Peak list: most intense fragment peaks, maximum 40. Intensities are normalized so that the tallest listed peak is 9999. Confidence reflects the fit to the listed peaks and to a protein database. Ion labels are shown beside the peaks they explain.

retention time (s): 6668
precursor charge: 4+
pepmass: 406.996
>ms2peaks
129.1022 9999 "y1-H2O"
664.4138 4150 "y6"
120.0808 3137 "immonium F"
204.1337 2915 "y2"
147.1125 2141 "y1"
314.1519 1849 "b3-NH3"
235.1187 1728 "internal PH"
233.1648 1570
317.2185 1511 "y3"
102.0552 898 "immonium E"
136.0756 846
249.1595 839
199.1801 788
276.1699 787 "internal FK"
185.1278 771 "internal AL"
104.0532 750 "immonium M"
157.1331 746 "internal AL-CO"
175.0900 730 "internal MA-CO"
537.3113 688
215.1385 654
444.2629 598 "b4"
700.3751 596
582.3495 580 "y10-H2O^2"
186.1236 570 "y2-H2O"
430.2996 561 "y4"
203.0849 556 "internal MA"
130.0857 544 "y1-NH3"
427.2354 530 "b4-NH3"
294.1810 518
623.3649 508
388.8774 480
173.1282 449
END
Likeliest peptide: KMALELFKPHLIGK
Match confidence: 90%
Calculated monoisotopic mass: 1623.9535 Da
Intensity explained: 82%
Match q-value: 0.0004
Protein match: DNA-directed RNA polymerase subunit beta' (rpoC, B9L7J7)
Residues: 375-388
Neutral mass: 1623.955 Da

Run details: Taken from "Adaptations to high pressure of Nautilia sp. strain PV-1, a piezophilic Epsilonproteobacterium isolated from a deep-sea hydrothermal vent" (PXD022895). Source organism: Nautilia sp. PV-1. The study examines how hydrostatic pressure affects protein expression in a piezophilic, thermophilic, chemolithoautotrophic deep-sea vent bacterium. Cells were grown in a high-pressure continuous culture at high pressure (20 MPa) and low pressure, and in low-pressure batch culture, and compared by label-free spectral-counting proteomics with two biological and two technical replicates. Recorded for this sample: strain: PV-1; material: cells; genome: NZ_CP026530. Proteolytic enzyme: trypsin. For these measurements the instrument was Q Exactive HF.